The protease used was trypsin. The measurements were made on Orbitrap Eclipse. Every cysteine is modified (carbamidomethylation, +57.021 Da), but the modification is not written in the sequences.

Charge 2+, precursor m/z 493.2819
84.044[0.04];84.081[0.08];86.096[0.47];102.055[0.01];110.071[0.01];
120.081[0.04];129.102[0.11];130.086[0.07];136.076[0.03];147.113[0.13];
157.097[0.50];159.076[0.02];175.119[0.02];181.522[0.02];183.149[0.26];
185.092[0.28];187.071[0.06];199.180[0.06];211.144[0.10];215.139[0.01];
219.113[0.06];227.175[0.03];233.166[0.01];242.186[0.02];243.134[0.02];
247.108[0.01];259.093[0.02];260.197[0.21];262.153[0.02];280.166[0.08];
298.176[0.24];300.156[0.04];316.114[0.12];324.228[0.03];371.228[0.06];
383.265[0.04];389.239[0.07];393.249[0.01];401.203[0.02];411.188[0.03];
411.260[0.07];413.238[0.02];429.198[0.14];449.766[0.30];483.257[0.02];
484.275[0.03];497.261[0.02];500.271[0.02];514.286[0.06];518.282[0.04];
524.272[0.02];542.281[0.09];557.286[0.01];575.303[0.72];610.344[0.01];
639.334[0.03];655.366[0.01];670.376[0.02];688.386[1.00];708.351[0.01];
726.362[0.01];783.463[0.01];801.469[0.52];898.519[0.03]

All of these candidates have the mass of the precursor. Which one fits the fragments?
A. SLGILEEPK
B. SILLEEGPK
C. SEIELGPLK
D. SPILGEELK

D fits best.

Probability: 0.99
Peak annotations: 147.11 y_1 +K; 260.20 y_2 +L; 389.24 y_3 +E; 518.28 y_4 +E; 575.30 y_5 +G; 688.39 y_6 +L; 801.47 y_7 +I; 898.52 y_8 +P; 449.77 y_8^2; 185.09 b_2 +SP; 298.18 b_3 +I; 411.26 b_4 +L; 726.36 b_7 +GEE; 129.10 y_1-18; 130.09 y_1-17; 242.19 y_2-18; 371.23 y_3-18; 500.27 y_4-18; 670.38 y_6-18; 783.46 y_7-18; 280.17 b_3-18; 393.25 b_4-18; 708.35 b_7-18; 157.10 a_2; 383.27 a_4; 484.28 precursor-18^2; 159.08 int. GE-28; 183.15 int. PI-28; 187.07 int. GE; 199.18 int. IL-28; 211.14 int. PI; 215.14 int. EL-28; 227.18 int. IL; 243.13 int. EL; 259.09 int. EE; 300.16 int. LGE; 316.11 int. GEE; 324.23 int. PIL; 413.24 int. ILGE; 429.20 int. LGEE; 639.33 int. PILGEE; 84.04 imm(E-18); 84.08 imm(K-17); 86.10 imm(L/I); 102.06 imm(E)